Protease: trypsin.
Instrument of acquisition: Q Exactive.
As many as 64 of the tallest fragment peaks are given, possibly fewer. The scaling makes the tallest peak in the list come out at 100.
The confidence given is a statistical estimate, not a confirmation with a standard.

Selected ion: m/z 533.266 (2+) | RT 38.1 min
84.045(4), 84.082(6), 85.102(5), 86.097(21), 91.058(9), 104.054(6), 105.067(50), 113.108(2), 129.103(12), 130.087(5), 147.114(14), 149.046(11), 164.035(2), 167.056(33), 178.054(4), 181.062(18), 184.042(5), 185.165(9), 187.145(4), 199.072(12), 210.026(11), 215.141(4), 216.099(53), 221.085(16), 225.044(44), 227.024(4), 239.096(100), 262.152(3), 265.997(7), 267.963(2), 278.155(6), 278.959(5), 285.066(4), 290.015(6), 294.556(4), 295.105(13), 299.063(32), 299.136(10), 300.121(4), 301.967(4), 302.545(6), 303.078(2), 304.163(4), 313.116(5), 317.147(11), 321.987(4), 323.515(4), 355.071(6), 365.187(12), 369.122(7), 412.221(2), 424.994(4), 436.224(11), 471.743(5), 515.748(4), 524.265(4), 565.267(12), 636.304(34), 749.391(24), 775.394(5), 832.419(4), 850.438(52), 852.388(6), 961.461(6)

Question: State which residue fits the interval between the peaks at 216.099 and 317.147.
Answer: The gap amounts to 101.048; the matching residue is threonine (T) at residue mass 101.048.

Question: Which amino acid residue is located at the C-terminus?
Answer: K (lysine).

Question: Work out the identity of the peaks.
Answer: 84.045 = imm E-H2O, 84.082 = imm K-NH3, 86.097 = imm L/I, 104.054 = imm M, 129.103 = y1-H2O, 130.087 = y1-NH3, 147.114 = y1, 199.072 = b2-NH3, 216.099 = b2, 278.155 = y2, 299.136 = b3-H2O, 300.121 = b3-NH3, 317.147 = b3, 365.187 = y3, 412.221 = b4-H2O, 436.224 = y4, 524.265 = precursor-H2O^2, 565.267 = y5, 636.304 = y6, 749.391 = y7, 850.438 = y8

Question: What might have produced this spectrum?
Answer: SQTLAEASMK
Confidence: almost certain
Next best: none